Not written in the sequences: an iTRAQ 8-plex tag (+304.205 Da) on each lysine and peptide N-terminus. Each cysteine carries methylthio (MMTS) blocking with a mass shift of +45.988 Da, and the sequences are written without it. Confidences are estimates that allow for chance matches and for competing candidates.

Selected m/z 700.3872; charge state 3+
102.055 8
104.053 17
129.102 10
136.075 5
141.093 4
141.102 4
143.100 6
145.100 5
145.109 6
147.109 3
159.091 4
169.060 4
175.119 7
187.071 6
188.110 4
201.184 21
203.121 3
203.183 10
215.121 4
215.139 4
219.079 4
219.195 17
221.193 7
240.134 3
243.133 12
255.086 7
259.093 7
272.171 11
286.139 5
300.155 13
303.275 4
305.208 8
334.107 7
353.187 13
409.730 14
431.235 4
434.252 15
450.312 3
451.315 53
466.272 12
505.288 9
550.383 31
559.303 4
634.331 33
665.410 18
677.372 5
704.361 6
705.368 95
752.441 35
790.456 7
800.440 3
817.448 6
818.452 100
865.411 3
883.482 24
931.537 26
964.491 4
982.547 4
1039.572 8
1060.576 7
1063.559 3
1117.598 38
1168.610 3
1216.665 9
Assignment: EAEAIIEGVMSDVK
Probability: 99%
Close rivals: n/a
PTMs: only the fixed ones; Chemical formula: C77[13C]14H155N21[15N]2O30S; Calculated mass: 2098.1441 Da; Precursor error: -2.1 ppm; Matched intensity: 73%; Cleavages seen: 13 of 13; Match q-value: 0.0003
Marked peaks:
102.06,E immonium
104.05,M immonium
169.06,int. EG-H2O
187.07,int. EG
215.14,int. IE-CO
219.08,int. MS
243.13,int. IE
286.14,int. EGV
300.16,int. IEG
305.21,whole tag
334.11,int. MSD
434.25,b1
451.32,y1
505.29,b2
550.38,y2
634.33,b3
665.41,y3
677.37,a4
705.37,b4
752.44,y4
790.46,a5
800.44,b5-H2O
818.45,b5
883.48,y5
931.54,b6
982.55,y6
1039.57,y7
1060.58,b7
1117.60,b8
1168.61,y8
1216.67,b9

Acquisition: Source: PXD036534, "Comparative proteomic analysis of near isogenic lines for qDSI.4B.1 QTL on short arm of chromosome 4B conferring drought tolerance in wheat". The sample is from Triticum aestivum. Conditions of this sample: strain: near-isogenic line pair qDSI.4B.1-8; material: flag leaf; time: 7 days after anthesis; fraction: 8. Digest: trypsin. Acquisition instrument: Q Exactive HF.